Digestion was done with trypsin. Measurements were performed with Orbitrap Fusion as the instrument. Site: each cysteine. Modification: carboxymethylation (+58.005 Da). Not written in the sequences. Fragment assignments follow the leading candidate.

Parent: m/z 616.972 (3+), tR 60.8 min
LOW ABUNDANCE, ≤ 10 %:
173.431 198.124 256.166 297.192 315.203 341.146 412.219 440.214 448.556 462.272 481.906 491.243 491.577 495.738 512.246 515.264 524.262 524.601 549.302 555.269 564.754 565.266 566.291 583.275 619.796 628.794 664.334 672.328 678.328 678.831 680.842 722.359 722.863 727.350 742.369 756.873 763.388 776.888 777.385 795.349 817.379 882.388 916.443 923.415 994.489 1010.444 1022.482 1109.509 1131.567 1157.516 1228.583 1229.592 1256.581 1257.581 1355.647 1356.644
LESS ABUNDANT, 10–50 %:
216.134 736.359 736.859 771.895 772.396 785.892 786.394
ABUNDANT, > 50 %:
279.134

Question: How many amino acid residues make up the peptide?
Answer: It contains 17 residues.

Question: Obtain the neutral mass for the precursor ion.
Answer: Applying (m/z − 1.00728) × 3 yields 1847.894 Da.

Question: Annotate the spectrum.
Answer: 279.134: y2 +PY | 216.134: b2 +SK | 315.203: b3 +V | 462.272: b4 +F | 549.302: b5 +S | 1131.567: b11 | 566.291: b11^2+ | 672.328: b13^2+ +PD | 736.359: b14^2+ +Q | 785.892: b15^2+ +V | 198.124: b2-H2O | 297.192: b3-H2O | 727.350: b14-H2O^2+ | 776.888: b15-H2O^2+ | 777.385: b15-NH3^2+ | 341.146: PDQ internal | 440.214: PDQV internal | 583.275: PGPHGH internal | 736.859: b14^2+ isotope | 786.394: b15^2+ isotope

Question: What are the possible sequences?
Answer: SKVFSPGPHGHPDQVPY
Chance of being right: 0.99

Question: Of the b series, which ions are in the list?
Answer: b2, b3, b4, b5, b11, b13, b14 and b15.

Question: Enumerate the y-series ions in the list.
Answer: y2.